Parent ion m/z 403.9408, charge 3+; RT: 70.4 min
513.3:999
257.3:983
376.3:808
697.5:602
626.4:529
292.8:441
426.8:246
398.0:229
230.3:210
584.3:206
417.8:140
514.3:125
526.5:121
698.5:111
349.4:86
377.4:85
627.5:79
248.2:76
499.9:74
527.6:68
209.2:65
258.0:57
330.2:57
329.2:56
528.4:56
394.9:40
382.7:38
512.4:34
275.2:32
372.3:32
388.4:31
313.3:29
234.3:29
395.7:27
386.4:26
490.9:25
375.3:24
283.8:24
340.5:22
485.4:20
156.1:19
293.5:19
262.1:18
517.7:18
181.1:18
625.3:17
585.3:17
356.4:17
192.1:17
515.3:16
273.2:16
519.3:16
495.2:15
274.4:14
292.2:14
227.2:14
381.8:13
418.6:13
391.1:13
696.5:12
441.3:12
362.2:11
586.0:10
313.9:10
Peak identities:
mz,ion
376.3,y1
584.3,y3
292.8,y3++
329.2,b1
626.4,b4
417.8,b6++
372.3,a2
257.3,y2++ or b3++
349.4,y4++ or b5++
513.3,y2 or b3
697.5,y4 or b5
398.0,parent-H2O+++
377.4,y1 isotope
585.3,y3 isotope
627.5,b4 isotope
Call: [TMT6plex]-VALIAHK[TMT6plex] 0.99
Molecular formula: C51[13C]8H102N12[15N]2O12
Error: -0.4 ppm
Share of listed intensity explained: 72%
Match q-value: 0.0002
Protein's organism: Paratrimastix pyriformis
Neutral mass: 1208.801 Da
Residues the ladder does not order: A2-I4, A5-H6

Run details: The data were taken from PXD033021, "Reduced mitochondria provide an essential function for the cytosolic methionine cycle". Sampled organism(s): Paratrimastix pyriformis. Sample conditions: material: cells; tmt channels: differential centrifugation subcellular fractions (LOPIT). The enzyme used for digestion was trypsin. For these measurements the instrument was Orbitrap Fusion and fragmentation was done by CID. MS2 resolution: low (0.5 m/z tolerance).